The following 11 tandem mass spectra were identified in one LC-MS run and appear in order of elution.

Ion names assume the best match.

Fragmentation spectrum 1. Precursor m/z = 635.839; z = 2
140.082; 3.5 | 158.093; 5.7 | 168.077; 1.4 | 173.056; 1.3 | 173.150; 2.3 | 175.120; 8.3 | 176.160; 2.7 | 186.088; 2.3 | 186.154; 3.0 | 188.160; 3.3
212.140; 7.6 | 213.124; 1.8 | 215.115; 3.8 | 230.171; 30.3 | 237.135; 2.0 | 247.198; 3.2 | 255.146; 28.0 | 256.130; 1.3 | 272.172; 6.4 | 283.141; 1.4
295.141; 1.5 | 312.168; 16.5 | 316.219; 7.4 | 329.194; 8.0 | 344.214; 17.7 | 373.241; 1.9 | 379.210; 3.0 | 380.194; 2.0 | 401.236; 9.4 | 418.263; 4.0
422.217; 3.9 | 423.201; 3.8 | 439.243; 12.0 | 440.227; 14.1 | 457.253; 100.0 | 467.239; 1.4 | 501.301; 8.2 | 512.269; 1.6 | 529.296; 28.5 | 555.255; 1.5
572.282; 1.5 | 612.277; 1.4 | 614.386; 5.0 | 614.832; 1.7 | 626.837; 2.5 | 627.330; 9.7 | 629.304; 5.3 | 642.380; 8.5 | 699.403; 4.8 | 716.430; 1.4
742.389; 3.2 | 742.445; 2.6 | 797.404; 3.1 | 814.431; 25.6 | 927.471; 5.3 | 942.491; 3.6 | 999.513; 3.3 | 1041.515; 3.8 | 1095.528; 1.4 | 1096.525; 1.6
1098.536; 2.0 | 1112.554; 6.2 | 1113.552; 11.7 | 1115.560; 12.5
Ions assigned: 175.120 is y1; 272.172 is y2; 329.194 is y3; 457.253 is y4; 572.282 is y5; 629.304 is y6; 742.389 is y7; 927.471 is y9; 344.214 is b1; 401.236 is b2; 529.296 is b3; 642.380 is b4; 699.403 is b5; 814.431 is b6; 942.491 is b7; 999.513 is b8; 158.093 is y1-NH3; 255.146 is y2-NH3; 312.168 is y3-NH3; 439.243 is y4-H2O; 440.227 is y4-NH3; 555.255 is y5-NH3; 612.277 is y6-NH3; 512.269 is b3-NH3; 797.404 is b6-NH3; 316.219 is a1; 373.241 is a2; 501.301 is a3; 614.386 is a4; 626.837 is prec-H2O^2+; 627.330 is prec-NH3^2+; 173.056 is internal GD; 186.088 is internal GQ; 283.141 is internal QGP; 230.171 is whole tag
Best hit: (tmt)-NGQIGDQGPR
Match probability: 0.99
Could also be: none in contention
Calculated monoisotopic mass: 1269.6629 Da | Cleavages seen: 9 of 9

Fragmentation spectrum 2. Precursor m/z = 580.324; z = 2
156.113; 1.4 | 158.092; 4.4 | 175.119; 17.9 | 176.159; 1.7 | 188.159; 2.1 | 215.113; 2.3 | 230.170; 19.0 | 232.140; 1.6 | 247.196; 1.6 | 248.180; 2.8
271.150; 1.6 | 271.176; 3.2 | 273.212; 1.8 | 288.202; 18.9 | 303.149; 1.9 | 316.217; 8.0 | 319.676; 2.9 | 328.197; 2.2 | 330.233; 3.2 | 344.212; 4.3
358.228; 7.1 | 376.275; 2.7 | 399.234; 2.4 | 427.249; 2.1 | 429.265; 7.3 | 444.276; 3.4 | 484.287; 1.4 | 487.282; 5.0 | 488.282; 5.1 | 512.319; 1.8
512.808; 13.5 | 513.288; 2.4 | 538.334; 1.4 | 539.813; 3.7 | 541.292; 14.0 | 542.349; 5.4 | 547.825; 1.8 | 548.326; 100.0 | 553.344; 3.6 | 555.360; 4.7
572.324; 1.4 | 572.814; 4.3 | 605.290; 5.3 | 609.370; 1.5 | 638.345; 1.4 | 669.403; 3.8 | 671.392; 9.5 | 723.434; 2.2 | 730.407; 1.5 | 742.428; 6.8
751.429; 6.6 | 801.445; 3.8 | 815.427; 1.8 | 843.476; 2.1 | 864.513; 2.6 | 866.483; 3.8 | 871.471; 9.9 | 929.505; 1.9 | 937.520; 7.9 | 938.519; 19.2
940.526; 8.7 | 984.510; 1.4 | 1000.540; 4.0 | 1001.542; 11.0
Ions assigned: 175.119 is y1; 232.140 is y2; 555.360 is y5; 669.403 is y6; 344.212 is b1; 605.290 is b3; 815.427 is b5; 158.092 is y1-NH3; 215.113 is y2-NH3; 328.197 is y3-NH3; 538.334 is y5-NH3; 427.249 is b2-CH4SO; 541.292 is b3-CH4SO; 638.345 is b4-CH4SO; 751.429 is b5-CH4SO; 864.513 is b6-CH4SO; 316.217 is a1; 548.326 is prec-CH4SO^2+; 230.170 is whole tag
Best hit: (tmt)-NM(ox)NPLLGR
Match probability: 0.90
Could also be: none in contention
Calculated monoisotopic mass: 1158.6382 Da | Cleavages seen: 6 of 7
Probable co-eluting peptide: (tmt)-QAIEAEIR (2+, m/z 579.84): 288.202 is y2; 429.265 is b2; 488.282 is y4; 542.349 is b3; 671.392 is b4; 730.407 is y6; 742.428 is b5; 801.445 is y7; 871.471 is b6

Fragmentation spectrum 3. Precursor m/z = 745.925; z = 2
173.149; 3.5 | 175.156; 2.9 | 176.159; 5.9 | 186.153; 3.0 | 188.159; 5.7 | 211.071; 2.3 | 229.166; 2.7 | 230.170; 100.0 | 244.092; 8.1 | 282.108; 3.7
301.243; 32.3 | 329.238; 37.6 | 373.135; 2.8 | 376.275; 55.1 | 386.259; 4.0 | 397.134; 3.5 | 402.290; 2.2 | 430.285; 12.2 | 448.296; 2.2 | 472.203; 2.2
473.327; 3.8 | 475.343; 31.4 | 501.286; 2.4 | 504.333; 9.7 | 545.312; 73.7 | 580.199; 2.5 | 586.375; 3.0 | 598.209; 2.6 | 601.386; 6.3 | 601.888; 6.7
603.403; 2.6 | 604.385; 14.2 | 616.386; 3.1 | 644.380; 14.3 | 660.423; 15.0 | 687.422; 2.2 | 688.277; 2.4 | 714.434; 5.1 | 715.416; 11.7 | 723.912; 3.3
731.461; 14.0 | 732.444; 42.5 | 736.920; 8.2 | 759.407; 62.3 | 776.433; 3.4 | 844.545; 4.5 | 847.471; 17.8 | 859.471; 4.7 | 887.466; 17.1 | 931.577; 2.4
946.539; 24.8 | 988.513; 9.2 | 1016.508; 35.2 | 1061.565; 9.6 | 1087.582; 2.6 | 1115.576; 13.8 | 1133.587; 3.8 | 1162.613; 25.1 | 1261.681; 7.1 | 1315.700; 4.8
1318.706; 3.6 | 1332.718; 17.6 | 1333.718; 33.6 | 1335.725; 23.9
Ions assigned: 376.275 is y1; 475.343 is y2; 604.385 is y3; 732.444 is y4; 847.471 is y5; 946.539 is y6; 1061.565 is y7; 1162.613 is y8; 329.238 is b1; 430.285 is b2; 545.312 is b3; 644.380 is b4; 759.407 is b5; 887.466 is b6; 1016.508 is b7; 1115.576 is b8; 586.375 is y3-H2O; 714.434 is y4-H2O; 715.416 is y4-NH3; 301.243 is a1; 402.290 is a2; 616.386 is a4; 859.471 is a6; 988.513 is a7; 1087.582 is a8; 736.920 is prec-H2O^2+; 244.092 is internal DQ; 373.135 is internal DQE; 472.203 is internal VDQE; 230.170 is whole tag
Best hit: (tmt)-VTDVDQEVK(tmt)
Match probability: 0.99
Could also be: none in contention
Calculated monoisotopic mass: 1489.8394 Da | Cleavages seen: 8 of 8

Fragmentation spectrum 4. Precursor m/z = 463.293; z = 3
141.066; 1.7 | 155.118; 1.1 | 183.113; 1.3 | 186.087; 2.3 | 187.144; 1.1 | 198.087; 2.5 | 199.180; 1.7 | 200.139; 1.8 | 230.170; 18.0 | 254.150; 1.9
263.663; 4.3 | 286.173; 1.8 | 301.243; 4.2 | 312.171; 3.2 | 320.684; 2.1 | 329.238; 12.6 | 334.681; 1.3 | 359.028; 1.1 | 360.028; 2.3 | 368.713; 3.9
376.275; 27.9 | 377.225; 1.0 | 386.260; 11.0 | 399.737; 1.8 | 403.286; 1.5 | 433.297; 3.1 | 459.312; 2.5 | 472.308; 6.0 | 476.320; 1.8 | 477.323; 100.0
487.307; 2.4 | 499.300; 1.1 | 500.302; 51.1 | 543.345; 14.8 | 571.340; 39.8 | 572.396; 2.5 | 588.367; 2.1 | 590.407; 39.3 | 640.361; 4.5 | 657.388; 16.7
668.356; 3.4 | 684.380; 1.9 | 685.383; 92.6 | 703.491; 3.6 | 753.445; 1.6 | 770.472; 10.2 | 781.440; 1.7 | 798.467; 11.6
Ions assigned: 376.275 is y1; 477.323 is y2; 590.407 is y3; 703.491 is y4; 329.238 is b1; 386.260 is b2; 500.302 is b3; 571.340 is b4; 685.383 is b5; 798.467 is b6; 459.312 is y2-H2O; 572.396 is y3-H2O; 668.356 is b5-NH3; 781.440 is b6-NH3; 301.243 is a1; 472.308 is a3; 543.345 is a4; 657.388 is a5; 770.472 is a6; 186.087 is internal NA; 230.170 is whole tag
Best hit: (tmt)-VGNANIITK(tmt)
Match probability: 0.99
Could also be: none in contention
Calculated monoisotopic mass: 1386.8600 Da | Cleavages seen: 8 of 8

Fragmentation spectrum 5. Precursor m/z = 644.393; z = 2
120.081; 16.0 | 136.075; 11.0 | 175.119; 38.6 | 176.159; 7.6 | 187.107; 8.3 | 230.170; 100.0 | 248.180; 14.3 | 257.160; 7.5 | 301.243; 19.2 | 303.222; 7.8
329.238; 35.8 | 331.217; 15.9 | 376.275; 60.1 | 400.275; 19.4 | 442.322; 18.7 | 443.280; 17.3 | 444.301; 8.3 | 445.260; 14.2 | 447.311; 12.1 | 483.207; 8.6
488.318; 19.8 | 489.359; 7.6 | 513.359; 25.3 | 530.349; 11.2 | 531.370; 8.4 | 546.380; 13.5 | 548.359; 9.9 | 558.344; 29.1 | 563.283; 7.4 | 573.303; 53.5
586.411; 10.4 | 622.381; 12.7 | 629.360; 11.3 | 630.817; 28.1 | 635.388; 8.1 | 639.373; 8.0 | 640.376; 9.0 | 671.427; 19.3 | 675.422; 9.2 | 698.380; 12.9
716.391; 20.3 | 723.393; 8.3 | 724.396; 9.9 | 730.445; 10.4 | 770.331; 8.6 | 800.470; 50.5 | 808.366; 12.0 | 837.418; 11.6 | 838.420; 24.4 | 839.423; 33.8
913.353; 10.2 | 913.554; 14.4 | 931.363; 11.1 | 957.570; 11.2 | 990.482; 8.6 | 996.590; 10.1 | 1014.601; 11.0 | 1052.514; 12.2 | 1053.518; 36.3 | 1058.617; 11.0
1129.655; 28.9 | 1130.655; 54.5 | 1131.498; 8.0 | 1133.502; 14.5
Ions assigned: 175.119 is y1; 488.318 is y4; 730.445 is y6; 957.570 is y8; 331.217 is b1; 445.260 is b2; 558.344 is b3; 671.427 is b4; 800.470 is b5; 913.554 is b6; 1014.601 is b7; 257.160 is y2-NH3; 996.590 is b7-H2O; 303.222 is a1; 530.349 is a3; 635.388 is prec-H2O^2+; 230.170 is whole tag
Best hit: (tmt)-TNILELTVR
Match probability: 0.99
Could also be: none in contention
Calculated monoisotopic mass: 1286.7761 Da | Cleavages seen: 8 of 8

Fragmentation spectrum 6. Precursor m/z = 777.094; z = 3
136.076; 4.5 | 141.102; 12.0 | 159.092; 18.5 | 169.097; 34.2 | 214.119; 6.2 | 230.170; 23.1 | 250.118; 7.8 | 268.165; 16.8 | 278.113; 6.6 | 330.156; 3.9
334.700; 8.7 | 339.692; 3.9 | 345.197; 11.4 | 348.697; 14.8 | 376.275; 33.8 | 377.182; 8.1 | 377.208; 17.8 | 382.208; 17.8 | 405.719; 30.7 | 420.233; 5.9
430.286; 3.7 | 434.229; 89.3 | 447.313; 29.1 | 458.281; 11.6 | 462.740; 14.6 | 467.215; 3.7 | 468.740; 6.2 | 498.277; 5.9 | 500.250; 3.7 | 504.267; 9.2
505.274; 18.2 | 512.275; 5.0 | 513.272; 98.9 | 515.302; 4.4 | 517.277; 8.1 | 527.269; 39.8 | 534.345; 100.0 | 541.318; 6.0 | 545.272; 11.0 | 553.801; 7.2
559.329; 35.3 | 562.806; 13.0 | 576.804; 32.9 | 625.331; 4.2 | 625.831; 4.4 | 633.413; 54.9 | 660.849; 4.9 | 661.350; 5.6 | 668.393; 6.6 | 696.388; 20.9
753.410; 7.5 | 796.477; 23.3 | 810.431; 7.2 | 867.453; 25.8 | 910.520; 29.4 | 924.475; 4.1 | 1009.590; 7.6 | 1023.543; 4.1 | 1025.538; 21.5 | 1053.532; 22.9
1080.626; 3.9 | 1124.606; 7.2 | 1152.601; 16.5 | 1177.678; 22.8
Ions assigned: 376.275 is y1; 447.313 is y2; 534.345 is y3; 633.413 is y4; 796.477 is y5; 910.520 is y6; 1009.590 is y7; 1080.626 is y8; 1177.678 is y9; 345.197 is b1; 458.281 is b2; 559.329 is b3; 696.388 is b4; 348.697 is b4^2+; 753.410 is b5; 377.208 is b5^2+; 810.431 is b6; 405.719 is b6^2+; 867.453 is b7; 434.229 is b7^2+; 1053.532 is b8; 527.269 is b8^2+; 1152.601 is b9; 576.804 is b9^2+; 625.331 is b10^2+; 660.849 is b11^2+; 541.318 is b3-H2O; 339.692 is b4-H2O^2+; 430.286 is a2; 668.393 is a4; 1025.538 is a8; 1124.606 is a9; 141.102 is internal PA-CO; 169.097 is internal PA; 214.119 is internal VN; 250.118 is internal NY-CO; 268.165 is internal VPA; 278.113 is internal NY; 377.182 is internal VNY; 382.208 is internal PAVN; 545.272 is internal PAVNY; 136.076 is Y immonium; 159.092 is W immonium; 230.170 is whole tag; 625.831 is b10^2+ isotope; 661.350 is b11^2+ isotope
Best hit: (tmt)-DLTHGGGWVPAVNYVSAK(tmt)
Match probability: 0.99
Could also be: none in contention
Calculated monoisotopic mass: 2328.2632 Da | Cleavages seen: 17 of 17

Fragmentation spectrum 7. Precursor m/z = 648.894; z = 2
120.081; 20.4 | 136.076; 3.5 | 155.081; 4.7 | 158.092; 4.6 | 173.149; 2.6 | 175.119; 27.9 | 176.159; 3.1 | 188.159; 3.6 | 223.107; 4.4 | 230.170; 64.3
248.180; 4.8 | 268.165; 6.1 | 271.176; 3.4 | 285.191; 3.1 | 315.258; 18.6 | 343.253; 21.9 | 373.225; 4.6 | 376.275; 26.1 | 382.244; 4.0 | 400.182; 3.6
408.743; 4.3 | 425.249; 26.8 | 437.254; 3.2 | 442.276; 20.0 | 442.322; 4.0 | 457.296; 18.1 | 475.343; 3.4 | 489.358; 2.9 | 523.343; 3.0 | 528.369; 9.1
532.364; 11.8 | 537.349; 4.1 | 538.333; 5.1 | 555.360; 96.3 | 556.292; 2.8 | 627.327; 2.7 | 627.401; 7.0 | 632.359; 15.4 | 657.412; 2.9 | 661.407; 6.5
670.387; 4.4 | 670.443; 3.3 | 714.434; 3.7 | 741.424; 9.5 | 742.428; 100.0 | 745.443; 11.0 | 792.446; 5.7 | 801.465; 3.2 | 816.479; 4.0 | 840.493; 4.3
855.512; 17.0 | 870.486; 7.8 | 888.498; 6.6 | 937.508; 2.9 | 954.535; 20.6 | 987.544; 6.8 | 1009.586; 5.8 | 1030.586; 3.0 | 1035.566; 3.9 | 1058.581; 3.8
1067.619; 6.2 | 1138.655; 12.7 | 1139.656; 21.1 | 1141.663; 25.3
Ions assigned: 175.119 is y1; 442.276 is y4; 555.360 is y5; 670.387 is y6; 741.424 is y7; 840.493 is y8; 954.535 is y9; 343.253 is b1; 457.296 is b2; 627.401 is b4; 742.428 is b5; 855.512 is b6; 1009.586 is b8; 158.092 is y1-NH3; 271.176 is y2-NH3; 425.249 is y4-NH3; 538.333 is y5-NH3; 937.508 is y9-NH3; 315.258 is a1; 528.369 is a3; 714.434 is a5; 155.081 is internal PG; 268.165 is internal IPG; 400.182 is internal NVAD; 230.170 is whole tag
Best hit: (tmt)-INVADIPGLR
Match probability: 0.99
Could also be: none in contention
Calculated monoisotopic mass: 1295.7764 Da | Cleavages seen: 8 of 9

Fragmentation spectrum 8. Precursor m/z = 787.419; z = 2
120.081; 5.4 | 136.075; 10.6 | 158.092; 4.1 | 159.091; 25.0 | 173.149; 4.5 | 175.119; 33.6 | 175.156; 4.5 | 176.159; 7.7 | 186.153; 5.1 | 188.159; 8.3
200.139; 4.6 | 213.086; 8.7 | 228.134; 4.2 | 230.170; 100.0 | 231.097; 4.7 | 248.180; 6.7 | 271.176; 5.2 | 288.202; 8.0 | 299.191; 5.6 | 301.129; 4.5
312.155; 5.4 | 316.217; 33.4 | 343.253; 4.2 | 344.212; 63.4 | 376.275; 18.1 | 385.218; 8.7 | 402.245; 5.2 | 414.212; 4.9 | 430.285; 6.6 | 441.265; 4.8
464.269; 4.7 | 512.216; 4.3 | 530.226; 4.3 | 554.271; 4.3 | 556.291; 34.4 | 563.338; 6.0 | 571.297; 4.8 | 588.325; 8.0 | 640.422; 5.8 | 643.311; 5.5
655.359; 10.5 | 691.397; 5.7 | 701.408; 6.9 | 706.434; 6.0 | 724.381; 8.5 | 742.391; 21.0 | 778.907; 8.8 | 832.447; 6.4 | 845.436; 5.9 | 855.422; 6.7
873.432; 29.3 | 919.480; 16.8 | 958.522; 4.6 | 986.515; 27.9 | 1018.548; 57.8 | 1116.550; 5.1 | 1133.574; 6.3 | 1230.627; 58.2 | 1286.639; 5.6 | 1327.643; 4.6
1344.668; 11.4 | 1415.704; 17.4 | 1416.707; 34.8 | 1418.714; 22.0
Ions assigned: 175.119 is y1; 288.202 is y2; 402.245 is y3; 588.325 is y4; 701.408 is y5; 832.447 is y6; 919.480 is y7; 1018.548 is y8; 1133.574 is y9; 1230.627 is y10; 344.212 is b1; 441.265 is b2; 556.291 is b3; 655.359 is b4; 742.391 is b5; 873.432 is b6; 986.515 is b7; 1286.639 is b9; 158.092 is y1-NH3; 271.176 is y2-NH3; 385.218 is y3-NH3; 571.297 is y4-NH3; 1116.550 is y9-NH3; 724.381 is b5-H2O; 855.422 is b6-H2O; 316.217 is a1; 845.436 is a6; 958.522 is a7; 778.907 is prec-NH3^2+; 200.139 is internal NI-CO; 213.086 is internal PD; 228.134 is internal NI; 301.129 is internal WN; 312.155 is internal PDV; 414.212 is internal LWN; 530.226 is internal PDVSM; 643.311 is internal PDVSML; 159.091 is W immonium; 230.170 is whole tag
Best hit: (tmt)-NPDVSMLWNIR
Match probability: 0.99
Could also be: none in contention
Calculated monoisotopic mass: 1572.8285 Da | Cleavages seen: 10 of 10

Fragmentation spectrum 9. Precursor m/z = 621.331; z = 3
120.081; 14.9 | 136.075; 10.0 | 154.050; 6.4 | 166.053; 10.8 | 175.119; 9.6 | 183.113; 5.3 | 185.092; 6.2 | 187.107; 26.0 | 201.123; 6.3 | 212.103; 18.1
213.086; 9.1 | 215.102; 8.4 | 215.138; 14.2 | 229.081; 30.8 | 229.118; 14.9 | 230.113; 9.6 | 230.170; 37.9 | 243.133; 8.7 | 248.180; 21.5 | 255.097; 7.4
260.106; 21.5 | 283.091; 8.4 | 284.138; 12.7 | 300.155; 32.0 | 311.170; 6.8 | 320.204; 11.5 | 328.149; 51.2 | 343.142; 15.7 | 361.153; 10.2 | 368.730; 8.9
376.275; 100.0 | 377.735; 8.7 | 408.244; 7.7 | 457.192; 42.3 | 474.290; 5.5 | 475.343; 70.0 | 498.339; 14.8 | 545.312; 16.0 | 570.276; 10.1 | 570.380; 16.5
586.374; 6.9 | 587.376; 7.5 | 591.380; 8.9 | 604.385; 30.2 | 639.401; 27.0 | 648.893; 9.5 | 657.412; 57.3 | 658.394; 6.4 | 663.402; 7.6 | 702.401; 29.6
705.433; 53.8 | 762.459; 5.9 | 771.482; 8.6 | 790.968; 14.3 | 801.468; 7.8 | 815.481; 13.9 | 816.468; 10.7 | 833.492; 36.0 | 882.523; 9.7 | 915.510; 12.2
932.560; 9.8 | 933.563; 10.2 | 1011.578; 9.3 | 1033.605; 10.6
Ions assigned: 376.275 is y1; 475.343 is y2; 604.385 is y3; 705.433 is y4; 833.492 is y5; 932.560 is y6; 1033.605 is y7; 229.081 is b2; 328.149 is b3; 457.192 is b4; 570.276 is b5; 586.374 is y3-H2O; 815.481 is y5-H2O; 816.468 is y5-NH3; 408.244 is y5-H2O^2+; 300.155 is a3; 183.113 is internal TV-H2O; 187.107 is internal DV-CO; 201.123 is internal TV; 212.103 is internal QT-H2O; 215.102 is internal DV; 215.138 is internal EI-CO; 229.118 is internal VE; 230.113 is internal QT; 243.133 is internal EI; 260.106 is internal MQ; 343.142 is internal MQT-H2O; 361.153 is internal MQT; 230.170 is whole tag; 933.563 is y6 isotope
Best hit: (ac)-ADVEIMQTVQTEVK(tmt)
Match probability: 0.99
Could also be: none in contention
Calculated monoisotopic mass: 1860.9706 Da | Cleavages seen: 11 of 13

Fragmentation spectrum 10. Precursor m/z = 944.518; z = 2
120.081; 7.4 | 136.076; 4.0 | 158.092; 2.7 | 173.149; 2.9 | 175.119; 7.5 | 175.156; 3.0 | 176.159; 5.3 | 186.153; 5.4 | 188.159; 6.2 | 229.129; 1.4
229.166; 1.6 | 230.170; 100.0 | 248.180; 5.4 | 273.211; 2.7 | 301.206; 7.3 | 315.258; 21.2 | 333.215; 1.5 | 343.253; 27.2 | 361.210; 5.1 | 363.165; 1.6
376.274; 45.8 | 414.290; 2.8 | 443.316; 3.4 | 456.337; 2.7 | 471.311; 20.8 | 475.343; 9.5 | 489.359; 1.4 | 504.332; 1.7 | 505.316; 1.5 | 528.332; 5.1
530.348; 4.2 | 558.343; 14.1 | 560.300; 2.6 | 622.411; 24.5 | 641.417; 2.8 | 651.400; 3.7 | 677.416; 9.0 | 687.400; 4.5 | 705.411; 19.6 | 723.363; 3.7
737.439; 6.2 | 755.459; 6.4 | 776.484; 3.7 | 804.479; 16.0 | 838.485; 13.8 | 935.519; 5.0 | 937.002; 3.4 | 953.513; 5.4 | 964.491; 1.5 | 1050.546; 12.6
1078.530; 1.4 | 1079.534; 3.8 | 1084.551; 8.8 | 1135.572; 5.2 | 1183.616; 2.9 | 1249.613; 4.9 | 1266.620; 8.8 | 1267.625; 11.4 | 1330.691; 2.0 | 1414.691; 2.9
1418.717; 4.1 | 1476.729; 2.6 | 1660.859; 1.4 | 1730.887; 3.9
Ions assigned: 376.274 is y1; 475.343 is y2; 622.411 is y3; 737.439 is y4; 838.485 is y5; 953.513 is y6; 1084.551 is y7; 1183.616 is y8; 1330.691 is y9; 343.253 is b1; 471.311 is b2; 558.343 is b3; 705.411 is b4; 804.479 is b5; 935.519 is b6; 1050.546 is b7; 1266.620 is b9; 687.400 is b4-H2O; 315.258 is a1; 443.316 is a2; 530.348 is a3; 677.416 is a4; 776.484 is a5; 363.165 is internal QSF; 120.081 is F immonium; 230.170 is whole tag; 1267.625 is b9 isotope
Best hit: (tmt)-IQSFVMDTDFVK(tmt)
Match probability: 0.99
Could also be: none in contention
Calculated monoisotopic mass: 1887.0218 Da | Cleavages seen: 11 of 11

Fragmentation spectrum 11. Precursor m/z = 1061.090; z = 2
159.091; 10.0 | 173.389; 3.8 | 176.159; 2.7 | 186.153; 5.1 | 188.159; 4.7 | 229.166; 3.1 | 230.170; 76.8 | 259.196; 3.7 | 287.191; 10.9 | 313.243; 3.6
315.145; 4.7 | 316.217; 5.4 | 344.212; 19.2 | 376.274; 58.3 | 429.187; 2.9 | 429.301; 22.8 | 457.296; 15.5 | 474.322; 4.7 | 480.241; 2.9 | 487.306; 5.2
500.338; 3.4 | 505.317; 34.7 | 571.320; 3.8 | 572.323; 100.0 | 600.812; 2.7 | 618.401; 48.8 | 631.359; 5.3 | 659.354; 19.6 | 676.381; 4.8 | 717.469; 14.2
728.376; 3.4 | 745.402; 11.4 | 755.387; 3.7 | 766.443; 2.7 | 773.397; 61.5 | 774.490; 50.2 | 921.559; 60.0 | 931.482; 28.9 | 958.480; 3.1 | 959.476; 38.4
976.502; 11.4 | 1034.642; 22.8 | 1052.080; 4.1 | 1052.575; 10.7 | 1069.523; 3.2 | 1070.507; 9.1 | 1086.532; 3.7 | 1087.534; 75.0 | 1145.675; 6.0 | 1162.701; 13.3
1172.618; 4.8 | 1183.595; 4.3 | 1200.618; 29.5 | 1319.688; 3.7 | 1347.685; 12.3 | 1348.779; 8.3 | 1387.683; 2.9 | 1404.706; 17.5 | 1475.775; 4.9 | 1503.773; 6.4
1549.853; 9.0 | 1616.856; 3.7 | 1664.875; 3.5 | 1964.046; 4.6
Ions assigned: 376.274 is y1; 505.317 is y2; 618.401 is y3; 717.469 is y4; 774.490 is y5; 921.559 is y6; 1034.642 is y7; 1162.701 is y8; 1348.779 is y9; 1549.853 is y11; 1664.875 is y12; 287.191 is b1; 344.212 is b2; 457.296 is b3; 572.323 is b4; 659.354 is b5; 773.397 is b6; 959.476 is b7; 1087.534 is b8; 1200.618 is b9; 1347.685 is b10; 1404.706 is b11; 1503.773 is b12; 1616.856 is b13; 487.306 is y2-H2O; 1145.675 is y8-NH3; 755.387 is b6-H2O; 1069.523 is b8-H2O; 1070.507 is b8-NH3; 1183.595 is b9-NH3; 1387.683 is b11-NH3; 259.196 is a1; 316.217 is a2; 429.301 is a3; 631.359 is a5; 745.402 is a6; 931.482 is a7; 1172.618 is a9; 1319.688 is a10; 1475.775 is a12; 1052.080 is prec-H2O^2+; 1052.575 is prec-NH3^2+; 315.145 is internal WQ; 429.187 is internal NWQ; 159.091 is W immonium; 230.170 is whole tag
Best hit: (tmt)-GGIDSNWQIFGVLEK(tmt)
Match probability: 0.99
Could also be: none in contention
Calculated monoisotopic mass: 2120.1672 Da | Cleavages seen: 14 of 14

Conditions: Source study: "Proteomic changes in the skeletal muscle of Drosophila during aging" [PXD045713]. Derived from Drosophila melanogaster. Enzymatic digestion was performed using trypsin. For these measurements the instrument was Orbitrap Fusion and fragmentation was done by HCD.